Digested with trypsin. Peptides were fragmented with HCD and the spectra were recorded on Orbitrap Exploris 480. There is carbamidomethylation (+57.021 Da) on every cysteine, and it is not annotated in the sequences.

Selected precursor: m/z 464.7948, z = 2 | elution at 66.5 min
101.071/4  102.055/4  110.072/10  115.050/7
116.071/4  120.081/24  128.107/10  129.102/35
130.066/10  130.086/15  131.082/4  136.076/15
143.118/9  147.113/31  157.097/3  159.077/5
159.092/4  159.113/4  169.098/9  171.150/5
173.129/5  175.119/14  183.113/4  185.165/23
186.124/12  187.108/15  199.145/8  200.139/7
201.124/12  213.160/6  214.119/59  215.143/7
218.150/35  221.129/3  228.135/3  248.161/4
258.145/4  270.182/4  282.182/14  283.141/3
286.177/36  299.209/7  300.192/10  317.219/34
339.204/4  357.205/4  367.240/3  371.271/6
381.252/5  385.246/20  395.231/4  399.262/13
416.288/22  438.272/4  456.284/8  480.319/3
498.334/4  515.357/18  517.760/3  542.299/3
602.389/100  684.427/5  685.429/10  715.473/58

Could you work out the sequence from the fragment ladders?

The precursor ion (m/z 464.7948, charge 2+) has a neutral mass of 927.575 Da.

Starting from water plus a proton (19.018), the y series reads from the C-terminus:
y1 147.113: +128.095 = K
y2 218.150: +71.037 = A
y3 317.219: +99.069 = V
y4 416.288: +99.069 = V
y5 515.357: +99.069 = V
y6 602.389: +87.032 = S
y7 715.473: +113.084 = L/I
How far from the last y ion to MH+? 213.11 = perhaps G + R, or N + V (order unknown)

Here is the b series, read from the N-terminus and starting from a proton (1.007):
b ion 115.050: +114.043 = tentatively N, or G + G
b ion 214.119: +99.069 = V

Result: <114.043>VLSVVVAK, incomplete where a mass is shown. L = Leu or Ile.

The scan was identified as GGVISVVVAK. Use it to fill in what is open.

Gap 114.043 -> GG (114.043)
Its calculated mass is 927.575 Da, and the precursor gives 927.575.

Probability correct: 0.99
Ions assigned: y6 602.389; b3 214.119; y7 715.473; internal-SVV 286.177; y1-18 129.102; y2 218.150; y3 317.219; y1 147.113; internal-VI-28 185.165; y4 416.288; internal-SVVV 385.246; y5 515.357; internal-SV 187.108; y1-17 130.086; y4-17 399.262; a3 186.124; y2-17 201.124; y3-17 300.192; internal-SV-18 169.098; internal-VV 199.145; parent-17^2+ 456.284; b2 115.050; y3-18 299.209; y2-18 200.139; internal-VI 213.160; internal-VV-28 171.150; y5-17 498.334; internal-SV-28 159.113; internal-GVI 270.182; internal-GV 157.097